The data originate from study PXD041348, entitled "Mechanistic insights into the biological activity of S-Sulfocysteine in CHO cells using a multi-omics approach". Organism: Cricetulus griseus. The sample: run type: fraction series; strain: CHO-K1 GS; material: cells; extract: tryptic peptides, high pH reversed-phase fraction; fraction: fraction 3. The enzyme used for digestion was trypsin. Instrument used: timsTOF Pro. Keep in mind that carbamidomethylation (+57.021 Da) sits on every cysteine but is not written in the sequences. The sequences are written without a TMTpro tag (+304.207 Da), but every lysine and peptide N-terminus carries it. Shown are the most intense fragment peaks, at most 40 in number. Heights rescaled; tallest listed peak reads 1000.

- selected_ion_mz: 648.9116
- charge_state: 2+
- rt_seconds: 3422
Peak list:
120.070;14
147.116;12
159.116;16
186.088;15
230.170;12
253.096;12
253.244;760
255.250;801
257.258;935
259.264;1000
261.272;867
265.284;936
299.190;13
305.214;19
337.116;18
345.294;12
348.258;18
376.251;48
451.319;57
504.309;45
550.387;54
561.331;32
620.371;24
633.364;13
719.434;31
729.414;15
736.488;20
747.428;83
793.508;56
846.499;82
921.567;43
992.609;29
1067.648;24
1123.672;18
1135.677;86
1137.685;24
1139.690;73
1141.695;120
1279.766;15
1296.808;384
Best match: AQGSVVK (prob. 0.90)
Mods: only the fixed ones | Chemical formula: C45[13C]14H103N11[15N]4O16 | Monoisotopic mass: 1295.8058 Da | Precursor mass error: +2.2 ppm | Matched intensity: 14% | Backbone bonds with an ion: 5 of 6 | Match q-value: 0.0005 | Protein's organism: Cricetulus griseus | Observed mass: 1295.809 Da | Residues the ladder does not order: S4-V5
Ion assignments:
1296.808: precursor
747.428: b5
846.499: b6
451.319: y1
793.508: y5
550.387: y2
376.251: b1
504.309: b2
921.567: y6
561.331: b3
719.434: a5
736.488: y4
305.214: cleaved tag
348.258: a1
729.414: b5-H2O